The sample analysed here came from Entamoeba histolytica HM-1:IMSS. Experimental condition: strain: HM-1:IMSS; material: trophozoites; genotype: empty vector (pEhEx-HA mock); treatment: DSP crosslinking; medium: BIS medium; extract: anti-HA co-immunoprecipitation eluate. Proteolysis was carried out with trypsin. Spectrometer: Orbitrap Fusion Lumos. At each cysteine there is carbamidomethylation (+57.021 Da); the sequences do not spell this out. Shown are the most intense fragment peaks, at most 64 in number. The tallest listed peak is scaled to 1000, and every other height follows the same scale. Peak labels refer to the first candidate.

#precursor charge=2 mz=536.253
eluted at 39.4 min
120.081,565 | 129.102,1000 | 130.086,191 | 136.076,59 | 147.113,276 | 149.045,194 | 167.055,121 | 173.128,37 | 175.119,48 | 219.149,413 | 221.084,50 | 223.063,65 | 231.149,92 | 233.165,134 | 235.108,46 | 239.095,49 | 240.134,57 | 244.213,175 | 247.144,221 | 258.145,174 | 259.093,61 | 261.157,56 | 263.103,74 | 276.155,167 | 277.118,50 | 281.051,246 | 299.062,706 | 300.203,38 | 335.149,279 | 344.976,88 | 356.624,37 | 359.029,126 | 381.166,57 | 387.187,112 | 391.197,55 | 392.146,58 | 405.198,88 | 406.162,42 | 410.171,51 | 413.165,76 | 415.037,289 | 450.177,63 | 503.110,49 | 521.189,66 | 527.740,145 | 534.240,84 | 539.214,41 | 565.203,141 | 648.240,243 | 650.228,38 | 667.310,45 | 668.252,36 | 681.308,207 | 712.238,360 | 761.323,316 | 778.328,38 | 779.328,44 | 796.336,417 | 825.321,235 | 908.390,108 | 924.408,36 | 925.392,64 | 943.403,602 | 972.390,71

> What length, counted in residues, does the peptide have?
Length: 8 residues.

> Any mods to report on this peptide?
Nope.

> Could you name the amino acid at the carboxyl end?
The residue is lysine (K).

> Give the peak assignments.
129.102 → y1-H2O+
943.403 → y7+
120.081 → imm(F)
147.113 → y1+
681.308 → y5+
130.086 → y1-NH3+
258.145 → y2-H2O+
276.155 → y2+
527.740 → p-NH3++
387.187 → y3-H2O+
405.198 → y3+
534.240 → y4+
521.189 → int(DFEE)
925.392 → b7+
392.146 → int(DFE)
391.197 → b3+
410.171 → int(FDF)
667.310 → b5+
779.328 → b6-NH3+
406.162 → int(FEE)
539.214 → int(FDFE)

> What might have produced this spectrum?
KFDFEEEK - 99%
Further peaks fit a co-eluting peptide: VFIM(ox)DDCR (2+), giving y1+ 175.119, b2+ 247.144, y2+ 335.149, y3+ 450.177, y4+ 565.203, y5+ 712.238, y6+ 825.321, y7+ 972.390